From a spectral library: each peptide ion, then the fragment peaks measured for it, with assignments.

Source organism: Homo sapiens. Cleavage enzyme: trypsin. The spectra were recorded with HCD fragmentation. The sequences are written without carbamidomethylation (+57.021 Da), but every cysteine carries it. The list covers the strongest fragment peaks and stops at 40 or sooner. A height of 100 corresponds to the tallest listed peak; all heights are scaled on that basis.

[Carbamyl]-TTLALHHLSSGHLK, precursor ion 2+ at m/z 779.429
mz:129.102; intensity:11; id:y1-H2O
mz:147.113; intensity:9; id:y1
mz:228.098; intensity:31; id:b2-H2O
mz:260.197; intensity:20; id:y2
mz:341.181; intensity:11; id:b3-H2O
mz:359.191; intensity:57; id:b3
mz:430.229; intensity:96; id:b4
mz:508.275; intensity:20; id:y9++
mz:541.303; intensity:10; id:y5
mz:544.831; intensity:11
mz:564.814; intensity:11; id:y10++
mz:600.337; intensity:27; id:y11++
mz:614.331; intensity:10
mz:628.344; intensity:50; id:y6
mz:628.832; intensity:10
mz:630.762; intensity:11
mz:635.834; intensity:66
mz:648.772; intensity:32
mz:649.835; intensity:46; id:b12++
mz:656.876; intensity:9; id:y12++
mz:680.381; intensity:19; id:b6
mz:685.779; intensity:39
mz:692.877; intensity:10
mz:706.376; intensity:20; id:b13++
mz:707.399; intensity:23; id:y13++
mz:715.399; intensity:9
mz:738.885; intensity:9
mz:741.425; intensity:34; id:y7
mz:748.922; intensity:22
mz:757.922; intensity:100
mz:770.413; intensity:27; id:precursor-H2O++
mz:770.913; intensity:52; id:precursor-NH3++
mz:817.431; intensity:21; id:b7
mz:878.477; intensity:75; id:y8
mz:879.492; intensity:36
mz:930.520; intensity:9; id:b8
mz:1015.537; intensity:87; id:y9
mz:1111.541; intensity:9
mz:1128.630; intensity:30; id:y10
mz:1199.672; intensity:33; id:y11
How sure: high, 99%

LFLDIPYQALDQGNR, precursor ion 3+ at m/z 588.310
mz:120.081; intensity:35; id:imm(F)
mz:136.076; intensity:47; id:imm(Y)
mz:157.134; intensity:7
mz:175.119; intensity:10; id:y1
mz:201.124; intensity:9; id:int. LD-CO
mz:229.118; intensity:12; id:int. LD
mz:233.130; intensity:22; id:int. PY-CO
mz:233.165; intensity:66; id:a2
mz:261.124; intensity:21; id:int. PY
mz:261.160; intensity:44; id:b2
mz:278.150; intensity:9
mz:292.129; intensity:7; id:int. YQ
mz:342.203; intensity:11; id:int. LDI
mz:346.184; intensity:26; id:y3
mz:374.244; intensity:8; id:b3
mz:376.187; intensity:22; id:int. FLD
mz:389.183; intensity:48; id:int. PYQ
mz:442.223; intensity:11; id:y8-H2O++
mz:456.232; intensity:6; id:y4-H2O
mz:457.217; intensity:17; id:y4-NH3
mz:460.219; intensity:17; id:int. PYQA
mz:461.277; intensity:8; id:a4
mz:474.243; intensity:83; id:y4
mz:489.273; intensity:47; id:b4
mz:572.241; intensity:8; id:y5-NH3
mz:573.304; intensity:8; id:int. PYQAL
mz:574.365; intensity:13; id:a5
mz:581.288; intensity:25; id:y10++
mz:586.325; intensity:13
mz:602.357; intensity:30; id:b5
mz:688.330; intensity:10; id:int. PYQALD
mz:699.412; intensity:16; id:b6
mz:702.354; intensity:65; id:y6
mz:749.387; intensity:7
mz:773.391; intensity:100; id:y7
mz:883.441; intensity:7; id:y8-H2O
mz:884.424; intensity:20; id:y8-NH3
mz:901.449; intensity:28; id:y8
mz:1064.513; intensity:10; id:y9
mz:1161.567; intensity:21; id:y10
How sure: high, 99%

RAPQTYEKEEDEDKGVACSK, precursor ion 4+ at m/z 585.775
mz:226.118; intensity:14; id:int. PQ
mz:228.145; intensity:15; id:b2
mz:234.145; intensity:9; id:y2
mz:243.133; intensity:15
mz:253.092; intensity:17
mz:288.203; intensity:31
mz:327.203; intensity:32
mz:342.225; intensity:22
mz:374.239; intensity:19
mz:375.202; intensity:15; id:y7++
mz:394.173; intensity:20; id:y3
mz:432.716; intensity:28; id:y8++
mz:453.255; intensity:32; id:b4
mz:465.213; intensity:46; id:y4
mz:488.233; intensity:24; id:y9-H2O++
mz:497.236; intensity:17; id:y9++
mz:525.129; intensity:20
mz:527.769; intensity:17
mz:554.306; intensity:39; id:b5
mz:564.279; intensity:16; id:y5
mz:571.288; intensity:16
mz:577.787; intensity:24
mz:578.289; intensity:24
mz:581.269; intensity:19; id:precursor-H2O++++
mz:581.523; intensity:45; id:precursor-NH3++++
mz:581.775; intensity:25; id:precursor-NH3++++ M+1
mz:621.301; intensity:100; id:y6
mz:674.308; intensity:28; id:b11++
mz:675.299; intensity:16
mz:682.293; intensity:13
mz:689.366; intensity:9
mz:717.369; intensity:23; id:b6
mz:738.835; intensity:17; id:b12++
mz:747.841; intensity:24; id:y13++
mz:787.342; intensity:9; id:b13-H2O++
mz:796.345; intensity:46; id:b13++
mz:803.371; intensity:17
mz:812.359; intensity:19; id:y14++
mz:846.409; intensity:39; id:b7
mz:932.428; intensity:15
How sure: high, 99%

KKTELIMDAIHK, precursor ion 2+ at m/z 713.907
mz:101.108; intensity:12; id:a1
mz:110.072; intensity:61; id:imm(H)
mz:129.102; intensity:100; id:y1-H2O
mz:136.076; intensity:29
mz:147.113; intensity:29; id:y1
mz:156.077; intensity:12
mz:175.119; intensity:15
mz:244.167; intensity:13
mz:257.197; intensity:46; id:b2
mz:258.161; intensity:16
mz:266.160; intensity:29; id:y2-H2O
mz:284.171; intensity:58; id:y2
mz:468.294; intensity:18; id:y4
mz:487.697; intensity:14
mz:542.741; intensity:21
mz:544.752; intensity:28
mz:551.746; intensity:54
mz:557.288; intensity:15
mz:570.765; intensity:31
mz:573.759; intensity:19
mz:640.853; intensity:27; id:b11++
mz:649.861; intensity:41; id:y11++
mz:665.330; intensity:18
mz:681.789; intensity:15
mz:682.272; intensity:14
mz:690.788; intensity:34
mz:703.802; intensity:11
mz:704.299; intensity:14
mz:704.906; intensity:33; id:precursor-H2O++
mz:705.406; intensity:38; id:precursor-H2O++ M+1
mz:827.443; intensity:22; id:y7
mz:899.504; intensity:15
mz:940.531; intensity:14; id:y8
mz:1069.570; intensity:13; id:y9
mz:1141.534; intensity:11
mz:1143.646; intensity:29; id:b10
mz:1152.597; intensity:14; id:y10-H2O
mz:1170.619; intensity:51; id:y10
mz:1386.660; intensity:12
mz:1387.657; intensity:12
How sure: high, 99%